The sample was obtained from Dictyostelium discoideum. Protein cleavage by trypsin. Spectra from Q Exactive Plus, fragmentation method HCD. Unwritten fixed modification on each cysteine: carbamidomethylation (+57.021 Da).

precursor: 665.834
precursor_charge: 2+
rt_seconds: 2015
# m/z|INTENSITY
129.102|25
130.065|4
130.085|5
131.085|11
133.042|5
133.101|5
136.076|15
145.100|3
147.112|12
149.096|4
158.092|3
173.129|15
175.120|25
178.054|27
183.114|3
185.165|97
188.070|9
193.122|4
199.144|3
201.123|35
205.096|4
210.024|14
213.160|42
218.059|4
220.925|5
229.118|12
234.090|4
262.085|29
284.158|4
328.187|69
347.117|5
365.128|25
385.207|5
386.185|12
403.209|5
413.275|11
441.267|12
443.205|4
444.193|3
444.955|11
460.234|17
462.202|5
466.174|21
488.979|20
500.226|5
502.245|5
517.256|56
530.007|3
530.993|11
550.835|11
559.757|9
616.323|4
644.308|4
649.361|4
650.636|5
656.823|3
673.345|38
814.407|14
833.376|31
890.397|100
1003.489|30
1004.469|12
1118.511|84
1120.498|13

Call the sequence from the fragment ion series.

The precursor at m/z 665.834 with charge 2+ has a neutral mass of 1329.653 Da.

y-ion series, C-terminus onward, starting at 19.018 (water plus a proton):
y1 175.120: +156.102 = R
y3 403.209: +228.089 = a gap, perhaps M + P, or N + N
y4 460.234: +57.025 = G
y5 517.256: +57.022 = G
y6 616.323: +99.067 = V
y7 673.345: +57.022 = G
y8 833.376: +160.031 = C(+57.02)
y9 890.397: +57.021 = G
y10 1003.489: +113.092 = L/I
y11 1118.511: +115.022 = D
MH+ - last y ion: 212.15 = a gap, perhaps L/I + V

b ladder, starting at 1.007 for a proton, read from the N-terminus:
b2 213.160: +212.153 = a gap, perhaps L/I + V
b3 328.187: +115.027 = D
b4 441.267: +113.080 = L/I
b(n) 814.407: +373.140 = a gap, not read here

What the steps support is <212.153>DLGCGVGG<228.089>R; they leave the rest open. Mass does not tell L from I, so L stands for either.

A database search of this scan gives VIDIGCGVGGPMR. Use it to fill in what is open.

212.153 = VI (calculated 212.152)
228.089 = PM (calculated 228.093)
Total: 1329.653 Da calculated, 1329.653 Da from the precursor.

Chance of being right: 99%
Annotated peaks: 133.042 (Imm-C(cam)), 158.092 (y1-17), 175.120 (y1), 185.165 (a2), 201.123 (internal-ID-28), 213.160 (b2), 218.059 (internal-GC), 229.118 (internal-ID), 328.187 (b3), 386.185 (y3-17), 403.209 (y3), 413.275 (a4), 441.267 (b4), 443.205 (y4-17), 460.234 (y4), 500.226 (y5-17), 502.245 (y10^2), 517.256 (y5), 559.757 (y11^2), 616.323 (y6), 656.823 (prec-18^2), 673.345 (y7), 814.407 (b8), 833.376 (y8), 890.397 (y9), 1003.489 (y10), 1118.511 (y11)